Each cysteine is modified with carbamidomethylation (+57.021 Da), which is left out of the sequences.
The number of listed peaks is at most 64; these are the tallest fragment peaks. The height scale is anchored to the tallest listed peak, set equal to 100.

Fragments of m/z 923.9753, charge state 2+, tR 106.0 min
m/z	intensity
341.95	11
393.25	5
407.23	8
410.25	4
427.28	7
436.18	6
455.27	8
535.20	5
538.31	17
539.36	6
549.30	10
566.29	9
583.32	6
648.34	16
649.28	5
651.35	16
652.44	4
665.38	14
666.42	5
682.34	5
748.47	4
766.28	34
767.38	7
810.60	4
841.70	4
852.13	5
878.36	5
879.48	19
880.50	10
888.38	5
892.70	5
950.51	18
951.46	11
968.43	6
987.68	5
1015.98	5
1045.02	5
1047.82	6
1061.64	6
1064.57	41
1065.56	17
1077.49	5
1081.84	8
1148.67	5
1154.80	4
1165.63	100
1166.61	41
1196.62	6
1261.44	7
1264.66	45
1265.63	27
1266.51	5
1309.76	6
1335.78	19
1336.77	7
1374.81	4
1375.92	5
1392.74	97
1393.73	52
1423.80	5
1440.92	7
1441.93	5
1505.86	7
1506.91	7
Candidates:
1. LNNIGAVTNALDLMMEK | 99%
Precursor error: +1.7 ppm
Intensity explained: 83%
Backbone bonds with an ion: 13 of 16
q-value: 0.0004
Organism: Mesomycoplasma hyopneumoniae
Measured neutral mass: 1845.936 Da
Termini: one end was not made by the enzyme
Peak identities: 407.23 y(3), 538.31 y(4), 651.35 y(5), 766.28 y(6), 879.48 y(7), 950.51 y(8), 1064.57 y(9), 1165.63 y(10), 1264.66 y(11), 1335.78 y(12), 1392.74 y(13), 1505.86 y(14), 810.60 y(15)++, 455.27 b(4), 583.32 b(6), 682.34 b(7), 968.43 b(10), 1081.84 b(11), 1196.62 b(12), 1309.76 b(13), 1440.92 b(14), 748.47 y(6)-H2O, 1148.67 y(10)-NH3, 1374.81 y(13)-H2O, 566.29 b(6)-NH3, 665.38 b(7)-NH3, 1423.80 b(14)-NH3, 427.28 a(4), 539.36 y(4) isotope, 652.44 y(5) isotope, 666.42 b(7)-NH3 isotope, 767.38 y(6) isotope, 951.46 y(8) isotope, 1065.56 y(9) isotope, 1166.61 y(10) isotope, 1265.63 y(11) isotope, 1336.77 y(12) isotope, 1375.92 y(13)-H2O isotope, 1393.73 y(13) isotope, 1441.93 b(14) isotope, 1506.91 y(14) isotope

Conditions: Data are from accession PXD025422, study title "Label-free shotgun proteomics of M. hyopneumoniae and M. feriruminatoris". Species in the dataset: Mesomycoplasma hyopneumoniae 232 and Mycoplasma feriruminatoris. Sample details: strain: 232; material: cells; medium: Hayflick medium without glucose with 0.5% sodium pyruvate; time: 48 h growth. enzyme=trypsin. Instrument: LTQ Orbitrap Velos (fragmentation by CID). Fragment tolerance: 0.5 m/z.